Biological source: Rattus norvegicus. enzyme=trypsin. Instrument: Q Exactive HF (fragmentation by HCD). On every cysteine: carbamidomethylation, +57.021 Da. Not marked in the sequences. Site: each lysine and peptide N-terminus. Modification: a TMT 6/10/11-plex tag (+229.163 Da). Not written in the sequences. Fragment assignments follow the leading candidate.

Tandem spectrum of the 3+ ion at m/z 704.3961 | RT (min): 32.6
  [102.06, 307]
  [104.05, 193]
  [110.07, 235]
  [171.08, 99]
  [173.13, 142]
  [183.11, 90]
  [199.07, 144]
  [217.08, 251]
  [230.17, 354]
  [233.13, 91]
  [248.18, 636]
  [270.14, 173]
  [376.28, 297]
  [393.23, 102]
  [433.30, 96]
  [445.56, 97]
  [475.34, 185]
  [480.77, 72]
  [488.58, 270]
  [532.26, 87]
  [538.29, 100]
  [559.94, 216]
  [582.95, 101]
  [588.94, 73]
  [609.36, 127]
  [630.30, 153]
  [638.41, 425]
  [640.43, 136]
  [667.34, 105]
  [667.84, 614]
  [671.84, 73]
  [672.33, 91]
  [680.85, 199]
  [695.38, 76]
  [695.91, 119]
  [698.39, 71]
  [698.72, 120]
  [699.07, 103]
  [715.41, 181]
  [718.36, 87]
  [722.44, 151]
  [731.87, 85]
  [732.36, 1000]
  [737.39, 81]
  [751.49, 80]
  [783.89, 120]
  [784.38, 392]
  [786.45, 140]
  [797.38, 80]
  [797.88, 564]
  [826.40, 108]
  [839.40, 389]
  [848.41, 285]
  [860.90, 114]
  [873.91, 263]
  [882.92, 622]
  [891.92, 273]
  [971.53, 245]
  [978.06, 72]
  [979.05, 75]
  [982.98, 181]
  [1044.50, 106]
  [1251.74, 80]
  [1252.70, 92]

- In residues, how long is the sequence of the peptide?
  The peptide has 14 residues.

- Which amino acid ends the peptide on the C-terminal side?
  K, lysine.

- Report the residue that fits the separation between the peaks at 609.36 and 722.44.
  Delta = 113.08; match: leucine or isoleucine (L/I) (residue mass 113.08).

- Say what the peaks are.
  638.41: y3, 230.17: tag ion, 102.06: imm E, 376.28: y1, 110.07: imm H, 680.85: b10²⁺, 475.34: y2, 722.44: b4, 609.36: b3, 698.72: precursor-NH3³⁺, 538.29: b7²⁺, 672.33: b10-NH3²⁺, 737.39: b11²⁺, 751.49: y4, 695.38: y10²⁺, 671.84: b10-H2O²⁺, 480.77: b6²⁺, 698.39: precursor-H2O³⁺

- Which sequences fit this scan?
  {"HIELHTDGNNIYVK": 0.99}